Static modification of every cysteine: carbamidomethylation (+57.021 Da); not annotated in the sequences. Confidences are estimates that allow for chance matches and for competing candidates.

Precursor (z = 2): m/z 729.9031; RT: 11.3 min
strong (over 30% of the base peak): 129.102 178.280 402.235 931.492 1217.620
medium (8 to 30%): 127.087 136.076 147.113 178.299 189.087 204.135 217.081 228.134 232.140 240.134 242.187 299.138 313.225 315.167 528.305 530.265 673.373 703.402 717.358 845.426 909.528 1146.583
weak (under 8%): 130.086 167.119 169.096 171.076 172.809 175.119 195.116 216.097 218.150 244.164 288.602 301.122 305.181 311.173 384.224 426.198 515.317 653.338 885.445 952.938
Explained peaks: 147.113 -> y1 +K; 218.150 -> y2 +A; 305.181 -> y3 +S; 402.235 -> y4 +P; 515.317 -> y5 +L; 703.402 -> y7 +ST; 931.492 -> y9 +PM; 1146.583 -> y11 +SQ; 1217.620 -> y12 +A; 242.187 -> b2 +LK; 313.225 -> b3 +A; 129.102 -> y1-H2O; 130.086 -> y1-NH3; 384.224 -> y4-H2O; 171.076 -> int ST-H2O; 189.087 -> int ST; 216.097 -> int SQ; 530.265 -> int PMSTL
Candidates: {"LKASQPMSTLPSAK": "99%"}
Modified residues: none
Elemental formula: C63H111N17O20S
Calculated mass: 1457.7912 Da
Precursor mass error: +0.3 ppm
From protein: Ly6/PLAUR domain-containing protein 4 (Lypd4, Q8BVP6)
Position in protein: 127-140
Species: Mus musculus
Order taken from the database: L1-K2, S4-Q5, P6-M7, S8-T9

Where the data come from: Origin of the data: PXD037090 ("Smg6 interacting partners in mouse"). Taxonomy: Mus musculus. Sample conditions: material: chromatoid body from testis; genotype: control (Smg6 floxed, Ngn3-Cre negative); extract: DDX4 immunoprecipitation (chromatoid body isolation). enzyme=trypsin. Instrument: LTQ Orbitrap Elite (fragmentation by HCD).